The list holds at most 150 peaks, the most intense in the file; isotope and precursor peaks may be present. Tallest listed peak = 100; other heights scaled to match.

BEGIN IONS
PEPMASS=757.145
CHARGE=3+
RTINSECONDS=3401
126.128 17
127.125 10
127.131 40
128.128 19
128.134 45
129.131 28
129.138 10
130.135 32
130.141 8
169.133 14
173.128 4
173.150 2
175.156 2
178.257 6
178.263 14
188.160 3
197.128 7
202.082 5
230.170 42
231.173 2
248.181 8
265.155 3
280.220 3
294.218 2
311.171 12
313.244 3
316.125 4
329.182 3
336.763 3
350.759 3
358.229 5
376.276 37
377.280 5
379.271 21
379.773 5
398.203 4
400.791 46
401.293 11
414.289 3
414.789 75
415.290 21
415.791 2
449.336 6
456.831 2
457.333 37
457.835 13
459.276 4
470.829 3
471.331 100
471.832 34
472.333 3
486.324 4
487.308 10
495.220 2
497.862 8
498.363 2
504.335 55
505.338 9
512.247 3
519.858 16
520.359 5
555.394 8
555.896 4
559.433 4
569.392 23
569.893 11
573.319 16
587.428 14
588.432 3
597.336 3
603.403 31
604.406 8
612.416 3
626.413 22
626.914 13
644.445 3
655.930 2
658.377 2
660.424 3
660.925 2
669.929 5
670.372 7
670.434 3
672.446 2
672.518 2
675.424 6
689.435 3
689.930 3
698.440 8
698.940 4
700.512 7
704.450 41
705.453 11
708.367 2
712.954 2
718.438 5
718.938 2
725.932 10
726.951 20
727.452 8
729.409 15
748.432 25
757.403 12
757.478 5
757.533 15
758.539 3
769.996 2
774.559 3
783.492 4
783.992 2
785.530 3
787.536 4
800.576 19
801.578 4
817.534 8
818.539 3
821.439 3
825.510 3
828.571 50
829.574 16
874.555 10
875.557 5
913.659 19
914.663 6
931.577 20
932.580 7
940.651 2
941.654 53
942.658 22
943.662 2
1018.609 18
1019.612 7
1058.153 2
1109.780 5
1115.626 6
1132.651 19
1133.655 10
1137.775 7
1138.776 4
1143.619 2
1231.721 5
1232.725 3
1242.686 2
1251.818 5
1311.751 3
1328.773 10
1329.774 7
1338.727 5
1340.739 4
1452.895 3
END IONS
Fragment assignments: y1 +K[+229.1629] at 376.28, y2 +Q at 504.34, y3 +V at 603.40, y4 +T at 704.45, y5 +L at 817.53, y6 +G at 874.56, y7 +G at 931.58, y8 +S at 1018.61, y9 +N at 1132.65, y10 +V at 1231.72, y11 +P at 1328.77, b1 +[+229.1629]-K[+229.1629] at 587.43, b1++ at 294.22, b2 +L at 700.51, b2++ at 350.76, b3++ +G at 379.27, b4 +A at 828.57, b4++ at 414.79, b5 +L at 941.65, b5++ at 471.33, b6++ +P at 519.86, b7 +V at 1137.78, b7++ at 569.39, b8 +N at 1251.82, b8++ at 626.41, b9++ +S at 669.93, b10++ +G at 698.44, b11 +G at 1452.90, b11++ at 726.95, b12++ +L at 783.49, y2-H2O at 486.32, y2-NH3 at 487.31, y9-NH3 at 1115.63, y11-NH3 at 1311.75, y13-NH3++ at 748.43, b10-H2O++ at 689.44, b10-NH3++ at 689.93, b11-NH3++ at 718.44, b13-NH3++ at 825.51, a1 at 559.43, a2 at 672.52, a4 at 800.58, a5 at 913.66, a7 at 1109.78, internal-PV-CO at 169.13, internal-PV at 197.13, internal-NS at 202.08, internal-PVN at 311.17, internal-NSGG at 316.13, internal-TVQ at 329.18, internal-PVNS at 398.20, internal-PVNSGG at 512.25, cleaved tag at 230.17, reporter ion at 126.13, reporter ion at 127.13, reporter ion at 127.13, reporter ion at 128.13, reporter ion at 128.13, reporter ion at 129.13, reporter ion at 129.14, reporter ion at 130.14, reporter ion at 130.14, cleaved tag M+1 at 231.17, y1 M+1 at 377.28, b3++ M+1 at 379.77, b4++ M+1 at 415.29, b4++ M+2 at 415.79, b5++ M+1 at 471.83, b5++ M+2 at 472.33, y2 M+1 at 505.34, b6++ M+1 at 520.36, b7++ M+1 at 569.89, b1 M+1 at 588.43, y3 M+1 at 604.41, b8++ M+1 at 626.91, b9++ M+1 at 670.43, b10++ M+1 at 698.94, y4 M+1 at 705.45, b11-NH3++ M+1 at 718.94, b11++ M+1 at 727.45, b12++ M+1 at 783.99, a4 M+1 at 801.58, y5 M+1 at 818.54, b4 M+1 at 829.57, y6 M+1 at 875.56, a5 M+1 at 914.66, y7 M+1 at 932.58, b5 M+1 at 942.66, b5 M+2 at 943.66, y8 M+1 at 1019.61, y9 M+1 at 1133.66, b7 M+1 at 1138.78, y10 M+1 at 1232.73, y11 M+1 at 1329.77
Leading candidate: [+229.1629]-K[+229.1629]LGALPVNSGGLTVQK[+229.1629] (99%)
Formula: C94[13C]12H184N23[15N]3O27 | Calculated monoisotopic mass: 2268.4138 Da | Measured neutral mass: 2268.413 Da | Order not fixed by the main ion series: none

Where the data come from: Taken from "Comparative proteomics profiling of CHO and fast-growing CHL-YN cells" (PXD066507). The sample derives from Cricetulus griseus. The protein sample was treated with trypsin for digestion. Spectra were acquired by HCD fragmentation; the instrument was Orbitrap Fusion Lumos.